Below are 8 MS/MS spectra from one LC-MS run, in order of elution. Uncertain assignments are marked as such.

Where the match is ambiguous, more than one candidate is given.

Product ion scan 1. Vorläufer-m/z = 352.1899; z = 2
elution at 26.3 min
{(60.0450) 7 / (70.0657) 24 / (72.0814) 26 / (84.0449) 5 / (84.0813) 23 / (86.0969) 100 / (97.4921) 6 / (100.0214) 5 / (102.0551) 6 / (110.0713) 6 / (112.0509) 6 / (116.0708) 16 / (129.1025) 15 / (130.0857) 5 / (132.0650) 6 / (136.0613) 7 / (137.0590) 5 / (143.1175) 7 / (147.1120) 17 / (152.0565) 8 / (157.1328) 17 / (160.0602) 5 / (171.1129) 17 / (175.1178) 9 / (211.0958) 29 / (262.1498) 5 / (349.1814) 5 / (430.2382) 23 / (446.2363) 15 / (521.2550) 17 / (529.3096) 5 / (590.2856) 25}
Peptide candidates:
- IGSPSSR [very strong]
Precursor mass error: -1.1 ppm
Cleavages seen: 6 of 6
Peak identities:
{(60.0450) 7 <immonium S> / (70.0657) 24 <immonium P> / (72.0814) 26 <unknown> / (84.0449) 5 <unknown> / (84.0813) 23 <unknown> / (86.0969) 100 <immonium L/I> / (97.4921) 6 <unknown> / (100.0214) 5 <unknown> / (102.0551) 6 <unknown> / (110.0713) 6 <unknown> / (112.0509) 6 <unknown> / (116.0708) 16 <unknown> / (129.1025) 15 <unknown> / (130.0857) 5 <unknown> / (132.0650) 6 <unknown> / (136.0613) 7 <unknown> / (137.0590) 5 <unknown> / (143.1175) 7 <a2> / (147.1120) 17 <unknown> / (152.0565) 8 <unknown> / (157.1328) 17 <unknown> / (160.0602) 5 <unknown> / (171.1129) 17 <b2> / (175.1178) 9 <y1> / (211.0958) 29 <unknown> / (262.1498) 5 <y2> / (349.1814) 5 <y3> / (430.2382) 23 <unknown> / (446.2363) 15 <y4> / (521.2550) 17 <unknown> / (529.3096) 5 <unknown> / (590.2856) 25 <y6>}

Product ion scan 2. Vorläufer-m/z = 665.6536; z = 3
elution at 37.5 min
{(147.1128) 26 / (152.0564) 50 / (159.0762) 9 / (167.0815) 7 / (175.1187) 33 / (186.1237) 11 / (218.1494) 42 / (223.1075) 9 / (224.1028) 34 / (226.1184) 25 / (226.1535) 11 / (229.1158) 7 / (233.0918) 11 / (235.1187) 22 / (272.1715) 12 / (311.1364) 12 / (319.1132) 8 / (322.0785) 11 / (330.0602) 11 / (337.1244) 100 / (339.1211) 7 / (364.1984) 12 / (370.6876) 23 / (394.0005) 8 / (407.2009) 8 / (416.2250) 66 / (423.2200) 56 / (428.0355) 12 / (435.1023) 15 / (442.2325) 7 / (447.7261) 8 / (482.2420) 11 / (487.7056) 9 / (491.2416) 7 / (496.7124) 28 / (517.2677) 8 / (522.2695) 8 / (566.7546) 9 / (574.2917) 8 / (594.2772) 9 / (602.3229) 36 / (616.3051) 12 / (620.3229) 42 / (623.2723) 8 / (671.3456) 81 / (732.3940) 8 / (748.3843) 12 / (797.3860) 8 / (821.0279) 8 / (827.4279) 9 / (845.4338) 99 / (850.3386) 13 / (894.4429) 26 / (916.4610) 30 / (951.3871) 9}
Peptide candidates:
- SASS[+79.9663]PKPDTKAPQATTEAK [moderate]
- SAS[+79.9663]SPKPDTKAPQATTEAK [very weak]
- S[+79.9663]ASSPKPDTKAPQATTEAK [very weak]
Peak identities for the first candidate:
{(147.1128) 26 <y1> / (152.0564) 50 <unknown> / (159.0762) 9 <b2> / (167.0815) 7 <unknown> / (175.1187) 33 <unknown> / (186.1237) 11 <unknown> / (218.1494) 42 <y2> / (223.1075) 9 <unknown> / (224.1028) 34 <unknown> / (226.1184) 25 <unknown> / (226.1535) 11 <unknown> / (229.1158) 7 <unknown> / (233.0918) 11 <unknown> / (235.1187) 22 <unknown> / (272.1715) 12 <unknown> / (311.1364) 12 <unknown> / (319.1132) 8 <unknown> / (322.0785) 11 <unknown> / (330.0602) 11 <unknown> / (337.1244) 100 <unknown> / (339.1211) 7 <unknown> / (364.1984) 12 <unknown> / (370.6876) 23 <unknown> / (394.0005) 8 <unknown> / (407.2009) 8 <unknown> / (416.2250) 66 <unknown> / (423.2200) 56 <y8++> / (428.0355) 12 <unknown> / (435.1023) 15 <unknown> / (442.2325) 7 <unknown> / (447.7261) 8 <unknown> / (482.2420) 11 <unknown> / (487.7056) 9 <unknown> / (491.2416) 7 <unknown> / (496.7124) 28 <unknown> / (517.2677) 8 <unknown> / (522.2695) 8 <unknown> / (566.7546) 9 <b11-H2O++> / (574.2917) 8 <unknown> / (594.2772) 9 <unknown> / (602.3229) 36 <y6-H2O> / (616.3051) 12 <unknown> / (620.3229) 42 <y6> / (623.2723) 8 <unknown> / (671.3456) 81 <unknown> / (732.3940) 8 <unknown> / (748.3843) 12 <y7> / (797.3860) 8 <unknown> / (821.0279) 8 <unknown> / (827.4279) 9 <y8-H2O> / (845.4338) 99 <y8> / (850.3386) 13 <b8> / (894.4429) 26 <unknown> / (916.4610) 30 <y9> / (951.3871) 9 <b9>}

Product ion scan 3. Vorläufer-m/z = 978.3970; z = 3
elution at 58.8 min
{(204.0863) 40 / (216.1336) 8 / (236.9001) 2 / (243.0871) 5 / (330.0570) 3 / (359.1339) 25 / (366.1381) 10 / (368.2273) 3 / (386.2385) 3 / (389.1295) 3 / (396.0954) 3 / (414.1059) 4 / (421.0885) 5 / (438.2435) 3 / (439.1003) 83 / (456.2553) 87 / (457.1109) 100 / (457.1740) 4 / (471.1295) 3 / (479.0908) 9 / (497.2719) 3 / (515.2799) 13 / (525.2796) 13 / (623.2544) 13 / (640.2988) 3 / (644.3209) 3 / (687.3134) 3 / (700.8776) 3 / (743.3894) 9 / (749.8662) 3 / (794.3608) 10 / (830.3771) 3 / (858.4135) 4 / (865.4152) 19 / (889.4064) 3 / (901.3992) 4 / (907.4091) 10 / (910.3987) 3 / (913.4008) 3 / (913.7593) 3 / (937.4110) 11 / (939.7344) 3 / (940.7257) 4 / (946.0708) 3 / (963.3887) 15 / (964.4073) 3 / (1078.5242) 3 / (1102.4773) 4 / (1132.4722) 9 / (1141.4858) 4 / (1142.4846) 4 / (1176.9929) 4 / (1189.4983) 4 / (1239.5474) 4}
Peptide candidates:
- LGSKEEVDEDRDVDESS[+79.9663]PQDS[+79.9663]PPSR [strong]
- LGSKEEVDEDRDVDES[+79.9663]SPQDS[+79.9663]PPSR [very weak]
Precursor mass error: +1.5 ppm
Cleavages seen: 11 of 24
Peak identities for the first candidate:
{(204.0863) 40 <unknown> / (216.1336) 8 <unknown> / (236.9001) 2 <unknown> / (243.0871) 5 <unknown> / (330.0570) 3 <unknown> / (359.1339) 25 <unknown> / (366.1381) 10 <unknown> / (368.2273) 3 <b4-H2O> / (386.2385) 3 <b4> / (389.1295) 3 <unknown> / (396.0954) 3 <unknown> / (414.1059) 4 <unknown> / (421.0885) 5 <unknown> / (438.2435) 3 <y4-H2O> / (439.1003) 83 <unknown> / (456.2553) 87 <y4> / (457.1109) 100 <unknown> / (457.1740) 4 <unknown> / (471.1295) 3 <unknown> / (479.0908) 9 <unknown> / (497.2719) 3 <b5-H2O> / (515.2799) 13 <b5> / (525.2796) 13 <y5-H3PO4> / (623.2544) 13 <y5> / (640.2988) 3 <y6-H3PO4> / (644.3209) 3 <b6> / (687.3134) 3 <b12++> / (700.8776) 3 <unknown> / (743.3894) 9 <b7> / (749.8662) 3 <unknown> / (794.3608) 10 <b14++> / (830.3771) 3 <unknown> / (858.4135) 4 <b8> / (865.4152) 19 <y8-H3PO4> / (889.4064) 3 <unknown> / (901.3992) 4 <unknown> / (907.4091) 10 <unknown> / (910.3987) 3 <unknown> / (913.4008) 3 <unknown> / (913.7593) 3 <unknown> / (937.4110) 11 <unknown> / (939.7344) 3 <unknown> / (940.7257) 4 <unknown> / (946.0708) 3 <unknown> / (963.3887) 15 <y8> / (964.4073) 3 <unknown> / (1078.5242) 3 <unknown> / (1102.4773) 4 <b10> / (1132.4722) 9 <unknown> / (1141.4858) 4 <unknown> / (1142.4846) 4 <unknown> / (1176.9929) 4 <unknown> / (1189.4983) 4 <unknown> / (1239.5474) 4 <unknown>}

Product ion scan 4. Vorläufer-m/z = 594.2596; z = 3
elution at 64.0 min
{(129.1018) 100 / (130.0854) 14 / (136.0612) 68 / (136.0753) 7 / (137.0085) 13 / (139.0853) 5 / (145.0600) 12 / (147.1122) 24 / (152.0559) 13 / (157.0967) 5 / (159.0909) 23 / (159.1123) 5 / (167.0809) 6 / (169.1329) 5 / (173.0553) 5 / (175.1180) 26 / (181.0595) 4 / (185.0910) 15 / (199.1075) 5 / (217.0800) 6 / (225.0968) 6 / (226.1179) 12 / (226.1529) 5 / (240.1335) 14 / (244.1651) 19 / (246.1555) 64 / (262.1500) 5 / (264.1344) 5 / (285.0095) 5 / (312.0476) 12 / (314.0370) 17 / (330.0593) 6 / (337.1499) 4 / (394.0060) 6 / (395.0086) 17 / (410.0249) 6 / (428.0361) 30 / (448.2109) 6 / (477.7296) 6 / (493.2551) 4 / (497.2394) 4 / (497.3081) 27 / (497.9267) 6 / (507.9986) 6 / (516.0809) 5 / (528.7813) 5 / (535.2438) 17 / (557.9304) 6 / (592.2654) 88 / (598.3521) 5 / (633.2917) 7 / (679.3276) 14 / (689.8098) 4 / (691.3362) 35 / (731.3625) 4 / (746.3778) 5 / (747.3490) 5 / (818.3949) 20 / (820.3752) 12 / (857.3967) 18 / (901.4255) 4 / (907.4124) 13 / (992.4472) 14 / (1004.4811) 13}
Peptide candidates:
- WKSHS[+79.9663]APSEVGSSDAR [weak]
- WKS[+79.9663]HSAPSEVGSSDAR [very weak]
Peak identities for the first candidate:
{(129.1018) 100 <unknown> / (130.0854) 14 <unknown> / (136.0612) 68 <unknown> / (136.0753) 7 <unknown> / (137.0085) 13 <unknown> / (139.0853) 5 <unknown> / (145.0600) 12 <unknown> / (147.1122) 24 <unknown> / (152.0559) 13 <unknown> / (157.0967) 5 <unknown> / (159.0909) 23 <immonium W> / (159.1123) 5 <unknown> / (167.0809) 6 <unknown> / (169.1329) 5 <unknown> / (173.0553) 5 <unknown> / (175.1180) 26 <y1> / (181.0595) 4 <unknown> / (185.0910) 15 <unknown> / (199.1075) 5 <unknown> / (217.0800) 6 <unknown> / (225.0968) 6 <unknown> / (226.1179) 12 <unknown> / (226.1529) 5 <unknown> / (240.1335) 14 <unknown> / (244.1651) 19 <unknown> / (246.1555) 64 <y2> / (262.1500) 5 <unknown> / (264.1344) 5 <unknown> / (285.0095) 5 <unknown> / (312.0476) 12 <unknown> / (314.0370) 17 <unknown> / (330.0593) 6 <unknown> / (337.1499) 4 <unknown> / (394.0060) 6 <unknown> / (395.0086) 17 <unknown> / (410.0249) 6 <unknown> / (428.0361) 30 <unknown> / (448.2109) 6 <y4> / (477.7296) 6 <unknown> / (493.2551) 4 <unknown> / (497.2394) 4 <unknown> / (497.3081) 27 <unknown> / (497.9267) 6 <unknown> / (507.9986) 6 <unknown> / (516.0809) 5 <unknown> / (528.7813) 5 <unknown> / (535.2438) 17 <y5> / (557.9304) 6 <unknown> / (592.2654) 88 <y6> / (598.3521) 5 <unknown> / (633.2917) 7 <unknown> / (679.3276) 14 <b6-H3PO4> / (689.8098) 4 <unknown> / (691.3362) 35 <y7> / (731.3625) 4 <unknown> / (746.3778) 5 <unknown> / (747.3490) 5 <unknown> / (818.3949) 20 <unknown> / (820.3752) 12 <y8> / (857.3967) 18 <unknown> / (901.4255) 4 <unknown> / (907.4124) 13 <y9> / (992.4472) 14 <b9-H3PO4> / (1004.4811) 13 <unknown>}

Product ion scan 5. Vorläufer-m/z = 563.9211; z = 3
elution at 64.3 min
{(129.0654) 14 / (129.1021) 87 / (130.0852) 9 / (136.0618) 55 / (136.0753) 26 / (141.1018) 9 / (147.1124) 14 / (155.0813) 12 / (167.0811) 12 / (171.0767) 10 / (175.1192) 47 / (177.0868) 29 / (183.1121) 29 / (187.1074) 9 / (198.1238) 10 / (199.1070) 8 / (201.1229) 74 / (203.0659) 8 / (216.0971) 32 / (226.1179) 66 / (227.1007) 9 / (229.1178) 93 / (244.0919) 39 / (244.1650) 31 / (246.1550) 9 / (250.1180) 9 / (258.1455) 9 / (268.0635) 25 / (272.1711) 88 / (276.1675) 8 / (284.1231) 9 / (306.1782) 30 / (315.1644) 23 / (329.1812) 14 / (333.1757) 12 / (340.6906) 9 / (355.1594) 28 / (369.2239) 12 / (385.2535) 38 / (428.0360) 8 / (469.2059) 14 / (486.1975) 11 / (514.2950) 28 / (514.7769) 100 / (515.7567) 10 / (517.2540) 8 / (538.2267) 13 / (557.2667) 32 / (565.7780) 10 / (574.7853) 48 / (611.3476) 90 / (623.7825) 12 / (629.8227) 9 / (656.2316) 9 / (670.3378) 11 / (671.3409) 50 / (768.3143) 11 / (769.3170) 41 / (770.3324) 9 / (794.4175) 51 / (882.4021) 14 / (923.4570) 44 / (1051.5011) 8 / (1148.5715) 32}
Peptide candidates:
- LDSQPQENS[+79.9663]PELPR [very strong]
Precursor mass error: +0.5 ppm
Cleavages seen: 7 of 13
Peak identities:
{(129.0654) 14 <unknown> / (129.1021) 87 <unknown> / (130.0852) 9 <unknown> / (136.0618) 55 <unknown> / (136.0753) 26 <unknown> / (141.1018) 9 <unknown> / (147.1124) 14 <unknown> / (155.0813) 12 <unknown> / (167.0811) 12 <unknown> / (171.0767) 10 <unknown> / (175.1192) 47 <y1> / (177.0868) 29 <unknown> / (183.1121) 29 <unknown> / (187.1074) 9 <unknown> / (198.1238) 10 <QP-CO internal> / (199.1070) 8 <PE-CO internal> / (201.1229) 74 <a2> / (203.0659) 8 <DS internal> / (216.0971) 32 <SQ internal> / (226.1179) 66 <QP internal> / (227.1007) 9 <PE internal> / (229.1178) 93 <b2> / (244.0919) 39 <EN internal> / (244.1650) 31 <unknown> / (246.1550) 9 <unknown> / (250.1180) 9 <unknown> / (258.1455) 9 <unknown> / (268.0635) 25 <unknown> / (272.1711) 88 <y2> / (276.1675) 8 <unknown> / (284.1231) 9 <unknown> / (306.1782) 30 <y5++> / (315.1644) 23 <unknown> / (329.1812) 14 <unknown> / (333.1757) 12 <unknown> / (340.6906) 9 <y6-H3PO4++> / (355.1594) 28 <PQE internal> / (369.2239) 12 <unknown> / (385.2535) 38 <y3> / (428.0360) 8 <unknown> / (469.2059) 14 <PQEN internal> / (486.1975) 11 <unknown> / (514.2950) 28 <y4> / (514.7769) 100 <unknown> / (515.7567) 10 <unknown> / (517.2540) 8 <unknown> / (538.2267) 13 <unknown> / (557.2667) 32 <unknown> / (565.7780) 10 <unknown> / (574.7853) 48 <y10-H3PO4++> / (611.3476) 90 <y5> / (623.7825) 12 <y10++> / (629.8227) 9 <unknown> / (656.2316) 9 <unknown> / (670.3378) 11 <unknown> / (671.3409) 50 <unknown> / (768.3143) 11 <unknown> / (769.3170) 41 <unknown> / (770.3324) 9 <unknown> / (794.4175) 51 <y7-H3PO4> / (882.4021) 14 <unknown> / (923.4570) 44 <y8-H3PO4> / (1051.5011) 8 <y9-H3PO4> / (1148.5715) 32 <y10-H3PO4>}

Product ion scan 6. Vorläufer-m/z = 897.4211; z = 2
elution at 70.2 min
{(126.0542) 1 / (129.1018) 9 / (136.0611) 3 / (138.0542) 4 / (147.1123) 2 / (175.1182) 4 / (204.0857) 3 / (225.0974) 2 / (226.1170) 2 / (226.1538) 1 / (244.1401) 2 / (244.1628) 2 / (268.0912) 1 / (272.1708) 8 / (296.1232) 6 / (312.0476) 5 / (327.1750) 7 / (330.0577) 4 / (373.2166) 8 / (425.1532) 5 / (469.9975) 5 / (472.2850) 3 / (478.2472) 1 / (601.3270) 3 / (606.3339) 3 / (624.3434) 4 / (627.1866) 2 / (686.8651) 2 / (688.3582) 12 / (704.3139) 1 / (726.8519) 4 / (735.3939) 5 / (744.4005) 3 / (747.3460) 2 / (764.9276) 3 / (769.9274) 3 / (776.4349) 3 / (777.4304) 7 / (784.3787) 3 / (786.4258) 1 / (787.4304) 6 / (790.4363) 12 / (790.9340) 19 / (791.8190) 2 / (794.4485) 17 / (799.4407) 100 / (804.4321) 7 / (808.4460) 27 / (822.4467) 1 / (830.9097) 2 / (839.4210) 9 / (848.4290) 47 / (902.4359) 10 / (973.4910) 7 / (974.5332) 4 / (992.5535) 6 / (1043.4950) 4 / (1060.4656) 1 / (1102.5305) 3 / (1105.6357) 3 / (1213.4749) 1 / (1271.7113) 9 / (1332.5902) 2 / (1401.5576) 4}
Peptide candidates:
- S[+79.9663]RTPS[+79.9663]LPTPPAREPK [weak]
- SRT[+79.9663]PS[+79.9663]LPTPPAREPK [weak]
Peak identities for the first candidate:
{(126.0542) 1 <unknown> / (129.1018) 9 <y1-H2O> / (136.0611) 3 <unknown> / (138.0542) 4 <unknown> / (147.1123) 2 <y1> / (175.1182) 4 <unknown> / (204.0857) 3 <unknown> / (225.0974) 2 <unknown> / (226.1170) 2 <unknown> / (226.1538) 1 <y2-H2O> / (244.1401) 2 <unknown> / (244.1628) 2 <y2> / (268.0912) 1 <unknown> / (272.1708) 8 <unknown> / (296.1232) 6 <unknown> / (312.0476) 5 <unknown> / (327.1750) 7 <b3-H3PO4> / (330.0577) 4 <unknown> / (373.2166) 8 <unknown> / (425.1532) 5 <b3> / (469.9975) 5 <unknown> / (472.2850) 3 <unknown> / (478.2472) 1 <unknown> / (601.3270) 3 <unknown> / (606.3339) 3 <unknown> / (624.3434) 4 <unknown> / (627.1866) 2 <unknown> / (686.8651) 2 <unknown> / (688.3582) 12 <unknown> / (704.3139) 1 <b6-H3PO4> / (726.8519) 4 <b13-H3PO4++> / (735.3939) 5 <unknown> / (744.4005) 3 <unknown> / (747.3460) 2 <unknown> / (764.9276) 3 <y14-H3PO4++> / (769.9274) 3 <unknown> / (776.4349) 3 <y7-H2O> / (777.4304) 7 <y7-NH3> / (784.3787) 3 <unknown> / (786.4258) 1 <unknown> / (787.4304) 6 <unknown> / (790.4363) 12 <unknown> / (790.9340) 19 <unknown> / (791.8190) 2 <unknown> / (794.4485) 17 <y7> / (799.4407) 100 <unknown> / (804.4321) 7 <unknown> / (808.4460) 27 <unknown> / (822.4467) 1 <unknown> / (830.9097) 2 <unknown> / (839.4210) 9 <unknown> / (848.4290) 47 <parent-H3PO4++> / (902.4359) 10 <unknown> / (973.4910) 7 <unknown> / (974.5332) 4 <y9-H2O> / (992.5535) 6 <y9> / (1043.4950) 4 <unknown> / (1060.4656) 1 <unknown> / (1102.5305) 3 <unknown> / (1105.6357) 3 <y10> / (1213.4749) 1 <unknown> / (1271.7113) 9 <y12-H3PO4> / (1332.5902) 2 <unknown> / (1401.5576) 4 <unknown>}

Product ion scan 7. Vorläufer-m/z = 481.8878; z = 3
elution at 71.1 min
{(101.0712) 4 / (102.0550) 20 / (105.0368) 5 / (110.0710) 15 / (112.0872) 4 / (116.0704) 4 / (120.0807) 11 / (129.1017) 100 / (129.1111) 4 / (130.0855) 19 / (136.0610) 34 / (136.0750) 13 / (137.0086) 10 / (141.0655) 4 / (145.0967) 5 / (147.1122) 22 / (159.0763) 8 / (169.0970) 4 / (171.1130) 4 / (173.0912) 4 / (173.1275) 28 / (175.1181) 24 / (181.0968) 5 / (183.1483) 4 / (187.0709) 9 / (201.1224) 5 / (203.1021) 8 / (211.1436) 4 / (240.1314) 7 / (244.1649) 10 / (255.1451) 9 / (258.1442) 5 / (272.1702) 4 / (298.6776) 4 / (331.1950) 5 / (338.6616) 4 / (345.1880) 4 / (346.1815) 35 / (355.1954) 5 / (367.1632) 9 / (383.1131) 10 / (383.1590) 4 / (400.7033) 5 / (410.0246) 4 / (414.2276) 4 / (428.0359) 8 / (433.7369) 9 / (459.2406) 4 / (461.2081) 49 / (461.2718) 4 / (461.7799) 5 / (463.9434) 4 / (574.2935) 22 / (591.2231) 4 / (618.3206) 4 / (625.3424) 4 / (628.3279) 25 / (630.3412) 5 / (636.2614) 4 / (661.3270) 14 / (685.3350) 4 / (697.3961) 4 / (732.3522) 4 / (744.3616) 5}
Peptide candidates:
- TAS[+79.9663]LTSAASIDGNR [weak]
- TASLTS[+79.9663]AASIDGNR [very weak]
- TASLT[+79.9663]SAASIDGNR [very weak]
Peak identities for the first candidate:
{(101.0712) 4 <unknown> / (102.0550) 20 <unknown> / (105.0368) 5 <unknown> / (110.0710) 15 <unknown> / (112.0872) 4 <immonium R-NH3> / (116.0704) 4 <unknown> / (120.0807) 11 <unknown> / (129.1017) 100 <unknown> / (129.1111) 4 <immonium R> / (130.0855) 19 <unknown> / (136.0610) 34 <unknown> / (136.0750) 13 <unknown> / (137.0086) 10 <unknown> / (141.0655) 4 <unknown> / (145.0967) 5 <a2> / (147.1122) 22 <unknown> / (159.0763) 8 <unknown> / (169.0970) 4 <unknown> / (171.1130) 4 <unknown> / (173.0912) 4 <b2> / (173.1275) 28 <unknown> / (175.1181) 24 <y1> / (181.0968) 5 <unknown> / (183.1483) 4 <unknown> / (187.0709) 9 <unknown> / (201.1224) 5 <unknown> / (203.1021) 8 <unknown> / (211.1436) 4 <unknown> / (240.1314) 7 <unknown> / (244.1649) 10 <unknown> / (255.1451) 9 <unknown> / (258.1442) 5 <unknown> / (272.1702) 4 <unknown> / (298.6776) 4 <unknown> / (331.1950) 5 <unknown> / (338.6616) 4 <unknown> / (345.1880) 4 <unknown> / (346.1815) 35 <y3> / (355.1954) 5 <b4-H3PO4> / (367.1632) 9 <unknown> / (383.1131) 10 <unknown> / (383.1590) 4 <unknown> / (400.7033) 5 <unknown> / (410.0246) 4 <unknown> / (414.2276) 4 <unknown> / (428.0359) 8 <unknown> / (433.7369) 9 <unknown> / (459.2406) 4 <unknown> / (461.2081) 49 <y4> / (461.2718) 4 <unknown> / (461.7799) 5 <unknown> / (463.9434) 4 <unknown> / (574.2935) 22 <y5> / (591.2231) 4 <unknown> / (618.3206) 4 <unknown> / (625.3424) 4 <unknown> / (628.3279) 25 <unknown> / (630.3412) 5 <unknown> / (636.2614) 4 <unknown> / (661.3270) 14 <y6> / (685.3350) 4 <unknown> / (697.3961) 4 <unknown> / (732.3522) 4 <unknown> / (744.3616) 5 <unknown>}

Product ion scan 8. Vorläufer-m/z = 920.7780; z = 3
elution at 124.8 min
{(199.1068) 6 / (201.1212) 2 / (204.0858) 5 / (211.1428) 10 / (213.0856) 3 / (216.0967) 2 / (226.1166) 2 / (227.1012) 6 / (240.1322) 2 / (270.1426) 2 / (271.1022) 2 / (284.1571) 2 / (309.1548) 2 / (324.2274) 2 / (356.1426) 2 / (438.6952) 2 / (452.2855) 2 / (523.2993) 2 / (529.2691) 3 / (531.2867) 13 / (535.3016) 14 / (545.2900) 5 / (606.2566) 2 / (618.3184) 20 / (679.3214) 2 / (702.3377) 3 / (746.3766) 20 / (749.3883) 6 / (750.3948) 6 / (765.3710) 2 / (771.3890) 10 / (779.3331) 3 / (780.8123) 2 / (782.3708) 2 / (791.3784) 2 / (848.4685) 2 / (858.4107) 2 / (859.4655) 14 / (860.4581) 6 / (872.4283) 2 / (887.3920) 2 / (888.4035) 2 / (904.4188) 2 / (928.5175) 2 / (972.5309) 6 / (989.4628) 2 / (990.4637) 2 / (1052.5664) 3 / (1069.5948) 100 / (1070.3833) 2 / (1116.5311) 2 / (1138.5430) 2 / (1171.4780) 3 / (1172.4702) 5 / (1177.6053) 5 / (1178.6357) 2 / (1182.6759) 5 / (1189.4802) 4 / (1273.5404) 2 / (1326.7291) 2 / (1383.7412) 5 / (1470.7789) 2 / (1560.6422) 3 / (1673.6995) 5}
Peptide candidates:
- SSQPHS[+79.9663]PTSSLTSGGSLPLLQSPASTR [weak]
- S[+79.9663]SQPHSPTSSLTSGGSLPLLQSPASTR [very weak]
- SS[+79.9663]QPHSPTSSLTSGGSLPLLQSPASTR [very weak]
- SSQPHSPTS[+79.9663]SLTSGGSLPLLQSPASTR [very weak]
Peak identities for the first candidate:
{(199.1068) 6 <PT internal> / (201.1212) 2 <SL internal> / (204.0858) 5 <unknown> / (211.1428) 10 <LP internal> / (213.0856) 3 <unknown> / (216.0967) 2 <SQ internal> / (226.1166) 2 <QP internal> / (227.1012) 6 <unknown> / (240.1322) 2 <unknown> / (270.1426) 2 <unknown> / (271.1022) 2 <unknown> / (284.1571) 2 <unknown> / (309.1548) 2 <unknown> / (324.2274) 2 <LPL internal> / (356.1426) 2 <unknown> / (438.6952) 2 <unknown> / (452.2855) 2 <PLLQ internal> / (523.2993) 2 <unknown> / (529.2691) 3 <unknown> / (531.2867) 13 <y5> / (535.3016) 14 <y10++> / (545.2900) 5 <unknown> / (606.2566) 2 <b6-H3PO4> / (618.3184) 20 <y6> / (679.3214) 2 <unknown> / (702.3377) 3 <unknown> / (746.3766) 20 <y7> / (749.3883) 6 <unknown> / (750.3948) 6 <unknown> / (765.3710) 2 <unknown> / (771.3890) 10 <unknown> / (779.3331) 3 <unknown> / (780.8123) 2 <b16-H2O++> / (782.3708) 2 <unknown> / (791.3784) 2 <unknown> / (848.4685) 2 <unknown> / (858.4107) 2 <unknown> / (859.4655) 14 <y8> / (860.4581) 6 <unknown> / (872.4283) 2 <unknown> / (887.3920) 2 <unknown> / (888.4035) 2 <unknown> / (904.4188) 2 <unknown> / (928.5175) 2 <unknown> / (972.5309) 6 <y9> / (989.4628) 2 <unknown> / (990.4637) 2 <unknown> / (1052.5664) 3 <y10-NH3> / (1069.5948) 100 <y10> / (1070.3833) 2 <unknown> / (1116.5311) 2 <unknown> / (1138.5430) 2 <unknown> / (1171.4780) 3 <b11-H2O> / (1172.4702) 5 <b11-NH3> / (1177.6053) 5 <unknown> / (1178.6357) 2 <unknown> / (1182.6759) 5 <y11> / (1189.4802) 4 <b11> / (1273.5404) 2 <unknown> / (1326.7291) 2 <y13> / (1383.7412) 5 <y14> / (1470.7789) 2 <y15> / (1560.6422) 3 <b16-H2O> / (1673.6995) 5 <b17-H2O>}

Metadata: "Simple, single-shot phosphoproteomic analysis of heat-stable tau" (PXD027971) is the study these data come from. Species in the dataset: Macaca mulatta and Rattus norvegicus. Sample conditions: material: dorsolateral prefrontal cortex; time: 15.5 years of age; age group: young; extract: heat-stable fraction, TiO2 phosphopeptide enrichment. Proteins were proteolysed with trypsin. MS used: Q Exactive.